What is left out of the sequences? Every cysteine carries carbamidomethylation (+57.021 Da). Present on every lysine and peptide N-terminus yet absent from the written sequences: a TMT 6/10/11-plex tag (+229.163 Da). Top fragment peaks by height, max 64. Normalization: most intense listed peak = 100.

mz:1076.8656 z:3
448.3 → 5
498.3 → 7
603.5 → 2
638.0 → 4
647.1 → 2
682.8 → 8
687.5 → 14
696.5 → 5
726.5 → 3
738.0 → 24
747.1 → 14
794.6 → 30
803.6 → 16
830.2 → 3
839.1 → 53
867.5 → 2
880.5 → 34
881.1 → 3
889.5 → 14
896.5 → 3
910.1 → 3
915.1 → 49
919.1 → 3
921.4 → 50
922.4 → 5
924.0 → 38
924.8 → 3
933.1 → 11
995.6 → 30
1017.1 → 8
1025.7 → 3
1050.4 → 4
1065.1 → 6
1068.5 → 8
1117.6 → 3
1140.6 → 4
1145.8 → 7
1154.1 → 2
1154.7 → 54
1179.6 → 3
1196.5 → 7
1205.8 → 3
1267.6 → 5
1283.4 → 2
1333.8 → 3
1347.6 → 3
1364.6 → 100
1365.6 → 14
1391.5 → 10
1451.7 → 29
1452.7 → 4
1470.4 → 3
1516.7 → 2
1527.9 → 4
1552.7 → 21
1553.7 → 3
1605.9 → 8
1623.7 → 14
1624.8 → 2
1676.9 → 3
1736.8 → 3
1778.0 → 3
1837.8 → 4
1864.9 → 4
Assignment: GEHTQNVPLSVTLATSPAQFPCTDGTDR - 0.99
Molecular formula: C134[13C]4H219N38[15N]O48S; Mass error: +0.9 ppm; Backbone bonds with an ion: 19 of 27; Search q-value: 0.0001; Protein's organism: Homo sapiens; Precursor neutral mass: 3227.575 Da
Annotation: y4 (448.3); b7^2+ (498.3); b9^2+ (603.5); b10^2+ (647.1); y12^2+ (682.8); b11-H2O^2+ (687.5); b11^2+ (696.5); y13^2+ (726.5); b12-H2O^2+ (738.0); b12^2+ (747.1); b13-H2O^2+ (794.6); b13^2+ or y15-H2O^2+ (803.6); b14-H2O^2+ (830.2); b14^2+ (839.1); b15-H2O^2+ (880.5); b15^2+ (889.5); b6 (896.5); y8 (921.4); y8 iso1 (922.4); b16-H2O^2+ (924.0); b16^2+ (933.1); b7 (995.6); b18^2+ (1017.1); y9-H2O (1050.4); y9 (1068.5); y21^2+ (1117.6); b20-H2O^2+ (1145.8); b20^2+ (1154.7); y10-NH3 (1179.6); y10 (1196.5); b9 (1205.8); y11 (1267.6); b22^2+ (1283.4); b23^2+ (1333.8); y12-NH3 (1347.6); y12 (1364.6); y12 iso1 (1365.6); b24^2+ (1391.5); y13 (1451.7); y13 iso1 (1452.7); b26^2+ (1470.4); b27^2+ (1527.9); y14 (1552.7); y14 iso1 (1553.7); b13 (1605.9); y15 (1623.7); y15 iso1 (1624.8); b14 (1676.9); y16 (1736.8); b15 (1778.0); y17 (1837.8); b16 (1864.9)

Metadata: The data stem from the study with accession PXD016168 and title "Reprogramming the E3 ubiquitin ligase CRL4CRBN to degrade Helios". Sample organism: Homo sapiens. Experimental condition: run type: fraction series; strain: Jurkat; material: cells; health: T-cell acute lymphoblastic leukemia cell line; time: 4 hours; tmt channels: vehicle (DMSO) x3, ALV1 1 µM, ALV2 1 µM; fraction: 8. Peptides were generated by digestion with trypsin. Peptides were fragmented with CID and the spectra were recorded on Orbitrap Fusion Lumos. Low-resolution MS/MS; allow 0.5 m/z on fragment masses.